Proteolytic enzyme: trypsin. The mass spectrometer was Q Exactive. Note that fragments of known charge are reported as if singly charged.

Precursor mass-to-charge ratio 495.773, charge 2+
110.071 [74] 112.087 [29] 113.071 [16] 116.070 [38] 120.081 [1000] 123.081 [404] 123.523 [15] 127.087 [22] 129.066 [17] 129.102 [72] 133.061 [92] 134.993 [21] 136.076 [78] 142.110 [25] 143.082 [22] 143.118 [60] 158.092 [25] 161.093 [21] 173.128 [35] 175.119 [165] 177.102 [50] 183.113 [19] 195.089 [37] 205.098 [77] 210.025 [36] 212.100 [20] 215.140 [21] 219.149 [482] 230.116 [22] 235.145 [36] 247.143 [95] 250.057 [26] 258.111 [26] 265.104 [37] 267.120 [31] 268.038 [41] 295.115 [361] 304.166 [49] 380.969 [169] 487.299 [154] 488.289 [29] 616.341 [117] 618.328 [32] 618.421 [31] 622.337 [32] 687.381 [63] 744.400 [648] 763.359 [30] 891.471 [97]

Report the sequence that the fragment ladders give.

With a charge of 2+, the precursor at m/z 495.773 amounts to 989.531 Da as a neutral molecule.

y series, read from the C-terminus, starting from water plus a proton (19.018):
y1 175.119: +156.101 = R
y? 487.299: +312.180 = a gap of unknown composition
y? 616.341: +129.042 = E
y? 687.381: +71.040 = A
y? 744.400: +57.019 = G
y? 891.471: +147.071 = F
Interval from the last y ion to the full peptide (MH+): 99.07 = V

b series, reading in from the N-terminus, initial value a proton (1.007):
b2 247.143: +246.136 = a gap that could be F + V
b3 304.166: +57.023 = G

The steps fix VFGAE{312.180}R, where a mass stands for residues that they leave open.

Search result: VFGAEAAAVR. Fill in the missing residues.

The gap of 312.180 is AAAV, calculated 312.180.
Total: 989.529 Da calculated, 989.531 Da from the precursor.

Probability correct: 99%
Assignments: y(1) = 175.119 | y(5) = 487.299 | y(6) = 616.341 | y(7) = 687.381 | y(8) = 744.400 | y(9) = 891.471 | b(2) = 247.143 | b(3) = 304.166 | y(1)-NH3 = 158.092 | a(2) = 219.149 | int(GA) = 129.066 | int(AA) = 143.082 | int(FG-CO) = 177.102 | int(FG) = 205.098 | int(GAE) = 258.111 | imm. R-NH3 = 112.087 | imm. F = 120.081